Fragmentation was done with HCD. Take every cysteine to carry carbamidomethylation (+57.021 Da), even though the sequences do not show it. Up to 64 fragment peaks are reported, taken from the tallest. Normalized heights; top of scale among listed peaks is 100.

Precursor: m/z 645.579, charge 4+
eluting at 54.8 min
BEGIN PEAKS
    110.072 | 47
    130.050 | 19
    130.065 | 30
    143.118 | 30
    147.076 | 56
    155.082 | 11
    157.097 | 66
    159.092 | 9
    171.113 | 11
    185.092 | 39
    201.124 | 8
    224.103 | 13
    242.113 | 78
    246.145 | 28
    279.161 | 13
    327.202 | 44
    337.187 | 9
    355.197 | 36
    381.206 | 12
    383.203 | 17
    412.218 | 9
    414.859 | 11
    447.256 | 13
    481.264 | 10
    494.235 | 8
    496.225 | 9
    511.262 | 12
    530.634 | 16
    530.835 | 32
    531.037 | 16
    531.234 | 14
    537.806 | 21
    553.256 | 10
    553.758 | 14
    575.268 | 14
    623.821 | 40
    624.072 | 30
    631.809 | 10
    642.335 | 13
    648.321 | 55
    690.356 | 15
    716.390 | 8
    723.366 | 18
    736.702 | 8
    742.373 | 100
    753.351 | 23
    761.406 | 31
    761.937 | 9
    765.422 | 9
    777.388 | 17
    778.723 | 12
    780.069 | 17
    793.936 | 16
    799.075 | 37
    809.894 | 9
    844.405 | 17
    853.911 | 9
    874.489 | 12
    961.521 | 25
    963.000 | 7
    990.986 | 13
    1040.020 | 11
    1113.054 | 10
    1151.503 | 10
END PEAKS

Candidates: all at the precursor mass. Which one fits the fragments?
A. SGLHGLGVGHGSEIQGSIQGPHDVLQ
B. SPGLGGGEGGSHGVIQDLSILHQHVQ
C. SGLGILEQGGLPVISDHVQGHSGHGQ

B
Matched fragment ions of the b and y series: 2 for A, 30 for B and 1 for C.

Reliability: almost certain, 99%
Peak labels: {"H immonium": 110.072, "y1-NH3": 130.050, "internal GL-CO": 143.118, "y1": 147.076, "internal PG": 155.082, "a2": 157.097, "internal GL": 171.113, "b2": 185.092, "internal LS": 201.124, "b3-H2O": 224.103, "b3": 242.113, "y2": 246.145, "a4": 327.202, "b4-H2O": 337.187, "b4": 355.197, "y6 2+": 381.206, "y3": 383.203, "b5": 412.218, "y8 2+": 481.264, "y4-NH3": 494.235, "y4": 511.262, "y9 2+": 537.806, "b14 2+": 575.268, "y25 4+": 623.821, "y25 4+ M+1": 624.072, "b15 2+": 631.809, "y18 3+": 642.335, "y5": 648.321, "b22 3+": 690.356, "y21 3+": 723.366, "y22 3+": 742.373, "b17 2+": 753.351, "y6": 761.406, "y13 2+": 765.422, "b24 3+": 778.723, "y23 3+": 780.069, "y14 2+": 793.936, "y24 3+": 799.075, "b18 2+": 809.894, "b19-H2O 2+": 844.405, "y7": 874.489, "y8": 961.521, "y18 2+": 963.000, "y22 2+": 1113.054}